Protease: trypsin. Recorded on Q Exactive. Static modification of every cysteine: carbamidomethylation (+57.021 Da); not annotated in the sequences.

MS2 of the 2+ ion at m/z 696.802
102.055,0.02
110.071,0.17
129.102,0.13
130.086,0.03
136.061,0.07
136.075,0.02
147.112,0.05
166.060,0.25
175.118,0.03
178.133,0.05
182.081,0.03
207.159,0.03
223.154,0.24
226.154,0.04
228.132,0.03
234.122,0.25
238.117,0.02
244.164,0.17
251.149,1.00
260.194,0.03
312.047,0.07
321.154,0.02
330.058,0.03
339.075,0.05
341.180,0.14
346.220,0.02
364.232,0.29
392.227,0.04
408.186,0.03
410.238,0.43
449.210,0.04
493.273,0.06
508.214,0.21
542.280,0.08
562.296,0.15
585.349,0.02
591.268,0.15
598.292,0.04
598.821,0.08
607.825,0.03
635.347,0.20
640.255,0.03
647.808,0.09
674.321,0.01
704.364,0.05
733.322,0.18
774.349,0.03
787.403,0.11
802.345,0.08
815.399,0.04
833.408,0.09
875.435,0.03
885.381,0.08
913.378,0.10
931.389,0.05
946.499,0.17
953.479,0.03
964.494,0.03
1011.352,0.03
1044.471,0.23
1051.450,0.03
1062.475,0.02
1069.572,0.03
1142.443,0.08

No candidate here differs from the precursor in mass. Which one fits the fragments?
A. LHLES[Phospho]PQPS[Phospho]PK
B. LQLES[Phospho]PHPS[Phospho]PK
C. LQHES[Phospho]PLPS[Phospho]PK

The answer is LHLES[Phospho]PQPS[Phospho]PK, option A. In terms of matched b and y ions, the counts are 10 for A, 5 for B and 5 for C.

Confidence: high, 99%
Assigned peaks:
y1+ 147.11
y2+ 244.16
y4+ 508.21
y6+ 733.32
y9+ 1142.44
y10++ 640.26
b2+ 251.15
b3+ 364.23
b4+ 493.27
b7+ 885.38
y1-H2O+ 129.10
y1-NH3+ 130.09
y2-H2O+ 226.15
y4-H3PO4+ 410.24
y6-H3PO4+ 635.35
y7-H3PO4+ 802.35
y8-H3PO4+ 931.39
y8-H2O+ 1011.35
y9-H3PO4+ 1044.47
y10-H3PO4++ 591.27
b3-H2O+ 346.22
b5-H3PO4+ 562.30
b7-H3PO4+ 787.40
b9-H3PO4+ 1051.45
a2+ 223.15
precursor-H3PO4++ 647.81
imm(E) 102.06
imm(H) 110.07